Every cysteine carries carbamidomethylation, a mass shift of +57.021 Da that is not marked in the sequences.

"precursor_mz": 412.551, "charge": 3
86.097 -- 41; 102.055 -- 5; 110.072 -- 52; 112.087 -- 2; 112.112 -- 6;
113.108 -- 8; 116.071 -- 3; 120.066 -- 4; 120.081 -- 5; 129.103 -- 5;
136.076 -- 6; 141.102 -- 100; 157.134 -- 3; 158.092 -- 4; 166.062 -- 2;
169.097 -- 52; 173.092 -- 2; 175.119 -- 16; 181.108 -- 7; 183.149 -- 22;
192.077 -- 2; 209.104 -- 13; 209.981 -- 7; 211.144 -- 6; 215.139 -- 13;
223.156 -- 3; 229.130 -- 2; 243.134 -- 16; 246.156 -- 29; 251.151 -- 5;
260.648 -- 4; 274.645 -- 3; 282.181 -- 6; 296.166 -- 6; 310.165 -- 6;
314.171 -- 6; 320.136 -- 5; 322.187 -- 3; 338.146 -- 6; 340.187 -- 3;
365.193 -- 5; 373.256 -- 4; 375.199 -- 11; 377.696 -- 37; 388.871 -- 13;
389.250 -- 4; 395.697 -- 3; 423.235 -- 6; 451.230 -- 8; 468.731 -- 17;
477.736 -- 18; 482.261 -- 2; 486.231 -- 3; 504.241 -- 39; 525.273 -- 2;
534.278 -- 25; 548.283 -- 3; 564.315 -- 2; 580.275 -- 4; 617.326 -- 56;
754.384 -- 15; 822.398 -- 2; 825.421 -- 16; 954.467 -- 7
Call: [Delta:H(2)C(2)]-AALEAHLEEAR - 0.85
Matched intensity: 82% | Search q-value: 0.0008 | Organism: Cupriavidus necator | Order not shown by the fragments: A1-A2
Marked peaks: immonium L/I = 86.10, immonium E = 102.06, immonium H = 110.07, immonium R-NH3 = 112.09, a2 = 141.10, y1-NH3 = 158.09, b2 = 169.10, y1 = 175.12, internal AH-CO = 181.11, internal AH = 209.10, internal LE-CO = 215.14, internal HL-CO = 223.16, y2-NH3 = 229.13, internal LE = 243.13, y2 = 246.16, internal HL = 251.15, b3 = 282.18, b6(2+) = 310.17, internal ALE = 314.17, internal EAH-H2O = 320.14, internal AHL = 322.19, internal EAH = 338.15, y3 = 375.20, y6(2+) = 377.70, internal LEAH = 451.23, y8-H2O(2+) = 468.73, y8(2+) = 477.74, b5 = 482.26, y4-H2O = 486.23, y4 = 504.24, y9-H2O(2+) = 525.27, y9(2+) = 534.28, y5 = 617.33, y6 = 754.38, y7 = 825.42, y8 = 954.47

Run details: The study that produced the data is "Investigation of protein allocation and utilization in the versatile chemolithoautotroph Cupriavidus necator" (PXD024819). The sample under study is from Cupriavidus necator H16. Conditions of this sample: strain: H16 (DSM 428); genome: GCA_000009285.2; material: whole cells; setting: chemostat steady state; medium: minimal medium, ammonium limitation (fructose carbon source); dilution rate: 0.20 per hour. The sample was digested using trypsin. MS instrument: Q Exactive HF | fragmentation: HCD.